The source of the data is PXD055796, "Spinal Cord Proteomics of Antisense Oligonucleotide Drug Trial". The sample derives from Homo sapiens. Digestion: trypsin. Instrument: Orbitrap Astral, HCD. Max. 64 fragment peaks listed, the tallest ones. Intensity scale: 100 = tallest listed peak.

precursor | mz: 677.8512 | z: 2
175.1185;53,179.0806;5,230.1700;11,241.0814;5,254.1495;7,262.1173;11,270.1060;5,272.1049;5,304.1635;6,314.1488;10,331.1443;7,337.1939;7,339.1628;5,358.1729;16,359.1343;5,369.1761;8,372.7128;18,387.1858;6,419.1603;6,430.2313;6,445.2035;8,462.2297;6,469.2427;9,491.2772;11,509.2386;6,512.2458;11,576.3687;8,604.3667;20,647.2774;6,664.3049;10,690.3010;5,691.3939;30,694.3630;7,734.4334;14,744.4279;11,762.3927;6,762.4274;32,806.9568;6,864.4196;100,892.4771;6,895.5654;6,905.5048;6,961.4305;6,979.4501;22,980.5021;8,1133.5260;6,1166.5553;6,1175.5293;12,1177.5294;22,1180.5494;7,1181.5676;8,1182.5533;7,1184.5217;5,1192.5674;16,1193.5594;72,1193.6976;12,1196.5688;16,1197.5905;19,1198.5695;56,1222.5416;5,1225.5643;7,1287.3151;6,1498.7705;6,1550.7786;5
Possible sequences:
- [TMTpro]-ADLSAMSAER, probability 99%
Modified residues: a TMTpro tag on the N-terminus | Formula: C49[13C]7H96N14[15N]2O20S | Precursor error: -0.3 ppm | Backbone bonds with an ion: 9 of 9 | Source protein: Serpin B9 (SERPINB9, P50453) | Position in protein: 298-307 | Species: Homo sapiens | Precursor neutral mass: 1353.688 Da
What each peak is: 864.42: y8 | 175.12: y1 | 762.43: b5 | 691.39: b4 | 979.45: y9 | 604.37: b3 | 358.17: y3-NH3 | 734.43: a5 | 491.28: b2 | 664.30: y6 | 980.50: b7 | 576.37: a3 | 445.20: y4-NH3 | 961.43: y9-H2O | 462.23: y4 | 419.16: int MSAE | 647.28: y6-NH3 | 387.19: int DLSA | 304.16: y2